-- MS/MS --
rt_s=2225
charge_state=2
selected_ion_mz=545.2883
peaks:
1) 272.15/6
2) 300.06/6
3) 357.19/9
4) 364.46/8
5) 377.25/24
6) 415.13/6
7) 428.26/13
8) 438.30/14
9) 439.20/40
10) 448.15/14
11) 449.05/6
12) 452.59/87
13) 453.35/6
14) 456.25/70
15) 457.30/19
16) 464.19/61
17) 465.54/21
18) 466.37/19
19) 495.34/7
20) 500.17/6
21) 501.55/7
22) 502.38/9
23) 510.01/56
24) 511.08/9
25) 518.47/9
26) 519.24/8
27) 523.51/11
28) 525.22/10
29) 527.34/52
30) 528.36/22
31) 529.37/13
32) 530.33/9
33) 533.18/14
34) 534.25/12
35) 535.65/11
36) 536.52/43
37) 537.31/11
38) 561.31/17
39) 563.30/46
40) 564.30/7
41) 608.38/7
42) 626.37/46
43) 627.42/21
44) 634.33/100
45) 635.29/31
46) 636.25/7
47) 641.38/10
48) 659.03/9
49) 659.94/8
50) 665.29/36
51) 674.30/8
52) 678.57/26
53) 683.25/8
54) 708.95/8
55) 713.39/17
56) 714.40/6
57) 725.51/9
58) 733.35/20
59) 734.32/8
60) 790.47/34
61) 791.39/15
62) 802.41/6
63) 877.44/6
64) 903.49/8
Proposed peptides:
1) ADIGVAVSSDR	99%
Mass error: +14.5 ppm; Cleavage: one end was not made by the enzyme; Order not fixed by the main ion series: S9-R11
Assigned peaks: 300.06 [b3], 357.19 [b4], 377.25 [y3], 428.26 [a5], 438.30 [b5-H2O], 452.59 [y9²⁺], 456.25 [b5], 457.30 [b5 M+1], 464.19 [y4], 510.01 [y10²⁺], 527.34 [b6], 528.36 [b6 M+1], 536.52 [p-H2O²⁺], 563.30 [y5], 564.30 [y5 M+1], 608.38 [b7-H2O], 626.37 [b7], 627.42 [b7 M+1], 634.33 [y6], 635.29 [y6 M+1], 713.39 [b8], 714.40 [b8 M+1], 733.35 [y7], 734.32 [y7 M+1], 790.47 [y8], 791.39 [y8 M+1], 903.49 [y9]

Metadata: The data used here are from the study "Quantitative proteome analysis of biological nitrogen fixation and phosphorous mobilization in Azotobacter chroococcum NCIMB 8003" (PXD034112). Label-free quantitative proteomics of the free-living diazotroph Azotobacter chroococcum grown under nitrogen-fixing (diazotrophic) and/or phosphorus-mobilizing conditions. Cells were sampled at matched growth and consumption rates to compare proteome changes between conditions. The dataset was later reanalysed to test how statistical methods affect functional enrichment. Protein cleavage by trypsin. Instrument used: Orbitrap Fusion. Fragmentation used: CID. Fragment tolerance: 0.5 m/z.